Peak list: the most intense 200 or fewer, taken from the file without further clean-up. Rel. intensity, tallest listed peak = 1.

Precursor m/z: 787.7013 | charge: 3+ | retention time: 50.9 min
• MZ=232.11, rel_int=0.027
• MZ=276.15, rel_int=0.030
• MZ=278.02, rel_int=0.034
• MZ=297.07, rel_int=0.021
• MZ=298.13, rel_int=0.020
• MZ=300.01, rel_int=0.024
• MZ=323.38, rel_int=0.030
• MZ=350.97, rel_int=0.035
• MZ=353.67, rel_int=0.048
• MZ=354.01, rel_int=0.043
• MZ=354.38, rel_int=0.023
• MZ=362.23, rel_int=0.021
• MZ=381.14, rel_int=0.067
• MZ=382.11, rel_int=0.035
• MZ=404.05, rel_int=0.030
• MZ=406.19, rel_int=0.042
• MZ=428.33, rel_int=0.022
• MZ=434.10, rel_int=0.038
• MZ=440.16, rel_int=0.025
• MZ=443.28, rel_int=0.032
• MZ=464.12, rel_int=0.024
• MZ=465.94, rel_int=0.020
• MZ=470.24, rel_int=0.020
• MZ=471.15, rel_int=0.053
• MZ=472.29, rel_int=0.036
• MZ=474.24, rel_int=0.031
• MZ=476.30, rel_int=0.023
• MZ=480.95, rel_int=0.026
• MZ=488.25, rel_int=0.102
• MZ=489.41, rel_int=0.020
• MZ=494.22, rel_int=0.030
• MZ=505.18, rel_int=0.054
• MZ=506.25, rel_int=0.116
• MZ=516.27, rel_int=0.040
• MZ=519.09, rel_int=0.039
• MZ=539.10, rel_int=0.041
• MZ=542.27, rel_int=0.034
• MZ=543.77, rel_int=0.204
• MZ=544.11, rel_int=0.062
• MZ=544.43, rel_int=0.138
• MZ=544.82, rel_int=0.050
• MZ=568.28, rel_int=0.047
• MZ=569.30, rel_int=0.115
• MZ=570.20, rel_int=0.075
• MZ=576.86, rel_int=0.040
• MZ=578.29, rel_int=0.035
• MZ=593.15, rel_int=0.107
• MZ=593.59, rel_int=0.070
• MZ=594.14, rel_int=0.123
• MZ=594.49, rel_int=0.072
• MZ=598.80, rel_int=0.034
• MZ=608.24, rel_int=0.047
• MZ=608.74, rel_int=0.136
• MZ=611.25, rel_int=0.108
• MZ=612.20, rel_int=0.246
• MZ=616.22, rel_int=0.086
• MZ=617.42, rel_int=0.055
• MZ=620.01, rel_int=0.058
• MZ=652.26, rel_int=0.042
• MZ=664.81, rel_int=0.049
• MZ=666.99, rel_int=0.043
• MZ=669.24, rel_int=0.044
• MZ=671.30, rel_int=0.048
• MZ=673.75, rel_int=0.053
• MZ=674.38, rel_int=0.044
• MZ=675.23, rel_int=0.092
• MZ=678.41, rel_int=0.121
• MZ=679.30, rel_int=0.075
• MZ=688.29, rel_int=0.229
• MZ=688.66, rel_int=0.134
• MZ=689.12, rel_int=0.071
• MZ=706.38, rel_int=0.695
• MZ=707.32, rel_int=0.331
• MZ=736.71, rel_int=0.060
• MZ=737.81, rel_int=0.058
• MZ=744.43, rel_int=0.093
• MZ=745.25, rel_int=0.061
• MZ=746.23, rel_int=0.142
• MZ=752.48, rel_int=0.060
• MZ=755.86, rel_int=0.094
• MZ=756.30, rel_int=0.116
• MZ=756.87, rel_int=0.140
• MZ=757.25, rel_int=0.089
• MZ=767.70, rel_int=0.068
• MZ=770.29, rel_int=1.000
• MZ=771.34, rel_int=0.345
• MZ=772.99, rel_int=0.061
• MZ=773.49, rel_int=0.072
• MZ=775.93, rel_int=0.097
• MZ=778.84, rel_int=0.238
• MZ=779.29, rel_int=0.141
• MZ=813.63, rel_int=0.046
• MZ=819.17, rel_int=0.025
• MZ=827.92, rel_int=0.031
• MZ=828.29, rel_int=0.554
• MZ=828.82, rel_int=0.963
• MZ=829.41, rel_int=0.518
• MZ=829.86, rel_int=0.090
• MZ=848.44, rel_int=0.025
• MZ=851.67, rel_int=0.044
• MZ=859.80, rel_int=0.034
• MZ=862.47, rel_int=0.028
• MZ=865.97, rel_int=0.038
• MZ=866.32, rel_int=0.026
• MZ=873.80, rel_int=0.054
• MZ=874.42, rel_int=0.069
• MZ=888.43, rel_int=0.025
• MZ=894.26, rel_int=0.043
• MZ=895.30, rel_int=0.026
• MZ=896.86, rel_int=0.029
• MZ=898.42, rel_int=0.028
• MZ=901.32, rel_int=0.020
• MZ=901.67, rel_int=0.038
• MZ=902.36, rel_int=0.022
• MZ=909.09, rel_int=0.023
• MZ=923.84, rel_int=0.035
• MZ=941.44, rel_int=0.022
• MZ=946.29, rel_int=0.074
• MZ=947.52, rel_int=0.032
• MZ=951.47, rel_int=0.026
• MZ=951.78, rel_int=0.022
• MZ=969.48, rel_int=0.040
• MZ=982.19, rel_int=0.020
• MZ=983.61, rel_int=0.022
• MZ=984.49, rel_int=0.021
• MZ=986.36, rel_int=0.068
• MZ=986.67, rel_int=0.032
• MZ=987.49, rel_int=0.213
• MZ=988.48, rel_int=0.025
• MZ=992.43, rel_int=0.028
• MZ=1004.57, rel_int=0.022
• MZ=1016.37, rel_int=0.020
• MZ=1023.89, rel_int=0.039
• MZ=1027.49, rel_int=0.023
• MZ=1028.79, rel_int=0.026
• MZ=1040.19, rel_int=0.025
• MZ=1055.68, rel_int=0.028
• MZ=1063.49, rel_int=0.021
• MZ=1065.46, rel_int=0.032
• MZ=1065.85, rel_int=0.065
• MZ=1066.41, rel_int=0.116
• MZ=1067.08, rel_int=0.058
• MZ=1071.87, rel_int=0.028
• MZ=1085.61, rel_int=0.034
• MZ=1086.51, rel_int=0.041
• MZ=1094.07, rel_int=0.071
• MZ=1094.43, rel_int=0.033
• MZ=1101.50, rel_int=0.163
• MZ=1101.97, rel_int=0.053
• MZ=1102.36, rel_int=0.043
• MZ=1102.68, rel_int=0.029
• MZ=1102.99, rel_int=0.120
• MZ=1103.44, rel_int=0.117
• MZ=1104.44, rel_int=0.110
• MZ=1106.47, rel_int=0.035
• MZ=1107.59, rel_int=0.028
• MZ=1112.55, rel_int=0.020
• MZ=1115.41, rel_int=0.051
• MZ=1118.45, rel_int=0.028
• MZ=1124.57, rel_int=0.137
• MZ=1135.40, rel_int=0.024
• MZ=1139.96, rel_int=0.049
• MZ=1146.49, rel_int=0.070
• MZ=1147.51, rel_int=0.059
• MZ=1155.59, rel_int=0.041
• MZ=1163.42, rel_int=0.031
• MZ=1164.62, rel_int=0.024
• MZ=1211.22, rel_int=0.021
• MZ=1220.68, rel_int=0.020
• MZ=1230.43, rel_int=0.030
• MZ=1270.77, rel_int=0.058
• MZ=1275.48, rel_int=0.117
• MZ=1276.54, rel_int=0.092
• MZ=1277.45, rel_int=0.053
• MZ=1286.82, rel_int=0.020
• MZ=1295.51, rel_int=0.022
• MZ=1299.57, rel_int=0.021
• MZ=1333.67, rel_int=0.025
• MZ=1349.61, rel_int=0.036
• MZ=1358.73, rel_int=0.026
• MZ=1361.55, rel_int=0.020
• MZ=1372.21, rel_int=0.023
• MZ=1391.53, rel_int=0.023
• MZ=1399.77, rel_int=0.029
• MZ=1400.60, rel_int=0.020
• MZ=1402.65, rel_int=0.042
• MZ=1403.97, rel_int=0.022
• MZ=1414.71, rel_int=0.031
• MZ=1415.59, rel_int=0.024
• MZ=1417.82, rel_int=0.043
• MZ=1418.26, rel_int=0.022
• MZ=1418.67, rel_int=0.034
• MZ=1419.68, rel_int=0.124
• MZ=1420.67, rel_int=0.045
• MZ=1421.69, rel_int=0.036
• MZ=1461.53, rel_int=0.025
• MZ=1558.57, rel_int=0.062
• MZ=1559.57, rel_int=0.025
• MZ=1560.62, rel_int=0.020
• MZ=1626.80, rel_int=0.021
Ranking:
  (tmtpro)-TYHPPADEC(cam)PLC(cam)PSAEGR (prob. 0.99)
Molecular formula: C94[13C]7H154N26[15N]2O33S2 | Theoretical neutral mass: 2360.0850 Da | Share of listed intensity explained: 22% | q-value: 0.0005 | Source protein: Galactose-1-phosphate uridylyltransferase (KY5_3341c, A0A291Q9I6) | Species: Streptomyces formicae | Residues whose order the peaks leave open: A6-D7, P10-C12, P13-E16, G17-R18
Fragment matches: 828.82 y15^2, 706.38 b3, 707.32 b3 iso1, 543.77 b7^2, 608.74 b8^2, 688.66 b9^2, 678.41 a3, 1275.48 y11, 569.30 b2, 1276.54 y11 iso1, 616.22 y6, 1146.49 y10, 1558.57 y14, 1147.51 y10 iso1, 406.19 b1, 1086.51 b7, 232.11 y2, 1461.53 y13, 1559.57 y14 iso1

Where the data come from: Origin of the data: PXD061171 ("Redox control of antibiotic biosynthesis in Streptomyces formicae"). The sample is from Streptomyces formicae. Sample conditions: material: whole-cell biomass; medium: SFM agar; time: 5 days growth. Cleaved with trypsin. Instrument: Orbitrap Eclipse (fragmentation by CID). Fragment masses are of low resolution, good to about 0.5 m/z.